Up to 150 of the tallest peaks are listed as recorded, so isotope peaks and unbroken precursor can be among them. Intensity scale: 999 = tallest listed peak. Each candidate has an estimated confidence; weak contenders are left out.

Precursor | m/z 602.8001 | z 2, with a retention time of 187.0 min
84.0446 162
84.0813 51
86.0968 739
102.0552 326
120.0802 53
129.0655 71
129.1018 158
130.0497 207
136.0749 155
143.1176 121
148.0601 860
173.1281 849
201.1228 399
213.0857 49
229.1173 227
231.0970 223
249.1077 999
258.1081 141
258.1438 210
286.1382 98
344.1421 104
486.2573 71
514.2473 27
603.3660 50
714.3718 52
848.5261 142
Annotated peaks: y1 (148.0601), y2 (249.1077), b2 (201.1228), b3 (258.1438), b5 (486.2573), b7 (714.3718), y1-H2O (130.0497), y2-H2O (231.0970), a2 (173.1281), ID internal (229.1173), GID internal (286.1382), DID internal (344.1421), imm E-H2O (84.0446), imm L/I (86.0968), imm E (102.0552)
Potential peptides:
- SLGIDIDLETE (prob. 99%)
Modified residues: none; Elemental formula: C51H85N11O22; Mass error: -1.2 ppm; Protein: DNA-directed RNA polymerase subunit beta (rpoB, Q88QP2); Organism: Pseudomonas putida

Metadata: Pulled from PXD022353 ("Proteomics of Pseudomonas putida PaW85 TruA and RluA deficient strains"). The sample originates from Pseudomonas putida KT2440. The sample: strain: PaW85 (KT2440 isogenic); material: whole cells; genotype: rluA deletion; medium: M9 glucose + casamino acids; time: mid-log phase. Proteins were subjected to digestion with trypsin. The mass spectrometer used for acquisition was LTQ Orbitrap XL.